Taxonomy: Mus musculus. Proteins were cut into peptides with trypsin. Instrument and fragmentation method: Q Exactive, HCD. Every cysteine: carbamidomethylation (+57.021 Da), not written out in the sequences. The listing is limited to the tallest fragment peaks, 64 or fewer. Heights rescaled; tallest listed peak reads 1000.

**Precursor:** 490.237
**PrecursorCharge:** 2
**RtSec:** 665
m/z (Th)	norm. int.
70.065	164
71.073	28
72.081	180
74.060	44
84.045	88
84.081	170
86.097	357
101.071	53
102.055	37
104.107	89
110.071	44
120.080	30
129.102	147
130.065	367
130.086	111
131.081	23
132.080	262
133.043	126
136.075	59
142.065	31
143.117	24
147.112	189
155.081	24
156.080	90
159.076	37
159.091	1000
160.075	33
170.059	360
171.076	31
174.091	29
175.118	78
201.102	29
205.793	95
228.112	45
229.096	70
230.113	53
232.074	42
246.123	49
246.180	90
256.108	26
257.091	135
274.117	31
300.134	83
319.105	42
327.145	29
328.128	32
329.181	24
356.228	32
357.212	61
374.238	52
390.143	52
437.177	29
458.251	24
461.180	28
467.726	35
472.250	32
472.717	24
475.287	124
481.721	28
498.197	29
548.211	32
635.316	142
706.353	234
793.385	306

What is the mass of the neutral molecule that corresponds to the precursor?
The m/z less the proton mass (1.00728), all multiplied by 2, is 978.459 Da.

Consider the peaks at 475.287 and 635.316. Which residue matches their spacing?
For a gap of 160.029, the match is cysteine (C) with carbamidomethylation, with residue mass 160.031.

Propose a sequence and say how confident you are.
WSACTQVK, high, 99%

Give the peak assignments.
mz,ion
147.112,y1
246.180,y2
374.238,y3
475.287,y4
635.316,y5
706.353,y6
793.385,y7
274.117,b2
129.102,y1-H2O
130.086,y1-NH3
356.228,y3-H2O
357.212,y3-NH3
256.108,b2-H2O
327.145,b3-H2O
246.123,a2
481.721,precursor-NH3++
131.081,internal SA-CO
159.076,internal SA
230.113,internal TQ
232.074,internal AC
319.105,internal SAC
329.181,internal TQV
390.143,internal CTQ
461.180,internal ACTQ
72.081,imm(V)
74.060,imm(T)
84.045,imm(Q-NH3)
84.081,imm(K-NH3)
101.071,imm(Q)
133.043,imm(C(cam))
159.091,imm(W)

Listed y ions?
y1, y2, y3, y4, y5, y6 and y7.

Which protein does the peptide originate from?
Titin (Ttn, A2ASS6), residues 27131 to 27138.

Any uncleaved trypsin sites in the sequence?
It has none.